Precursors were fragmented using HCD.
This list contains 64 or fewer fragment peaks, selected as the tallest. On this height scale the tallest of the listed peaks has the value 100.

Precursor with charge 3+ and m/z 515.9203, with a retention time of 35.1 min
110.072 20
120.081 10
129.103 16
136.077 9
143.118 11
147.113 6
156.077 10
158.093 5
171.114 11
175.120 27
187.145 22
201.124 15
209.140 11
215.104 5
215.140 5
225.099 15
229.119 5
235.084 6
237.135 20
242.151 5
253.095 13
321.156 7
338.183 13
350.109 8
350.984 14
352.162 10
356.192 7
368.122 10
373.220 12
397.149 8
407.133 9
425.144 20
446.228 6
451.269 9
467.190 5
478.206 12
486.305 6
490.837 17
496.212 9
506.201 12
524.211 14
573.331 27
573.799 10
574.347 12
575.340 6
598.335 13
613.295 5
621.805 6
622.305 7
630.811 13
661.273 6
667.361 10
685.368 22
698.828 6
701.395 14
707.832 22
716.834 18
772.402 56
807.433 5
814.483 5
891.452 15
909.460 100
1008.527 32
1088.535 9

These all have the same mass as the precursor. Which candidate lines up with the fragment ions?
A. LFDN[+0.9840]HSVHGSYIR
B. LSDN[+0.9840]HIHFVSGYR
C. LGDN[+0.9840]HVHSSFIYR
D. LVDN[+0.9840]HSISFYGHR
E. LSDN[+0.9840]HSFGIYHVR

Select C (LGDN[+0.9840]HVHSSFIYR). Matched fragment ions of the b and y series: 3 for A, 4 for B, 11 for C, 2 for D and 3 for E.

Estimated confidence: 99%
Ion assignments: 110.072: immonium H; 120.081: immonium F; 136.077: immonium Y; 143.118: a_2; 158.093: y_1-NH3; 171.114: b_2; 175.120: y_1; 209.140: HV-CO internal; 225.099: HS internal; 237.135: HV internal; 253.095: N[+0.9840]H internal; 321.156: y_2-NH3; 338.183: y_2; 352.162: N[+0.9840]HV internal; 368.122: DN[+0.9840]H internal; 425.144: GDN[+0.9840]H internal; 446.228: y_7-H2O²⁺; 451.269: y_3; 467.190: DN[+0.9840]HV internal; 598.335: y_4; 621.805: y_10-H2O²⁺; 622.305: y_10-H2O²⁺ isotope; 630.811: y_10²⁺; 667.361: y_5-H2O; 685.368: y_5; 707.832: y_12-H2O²⁺; 716.834: y_12²⁺; 772.402: y_6; 891.452: y_7-H2O; 909.460: y_7; 1008.527: y_8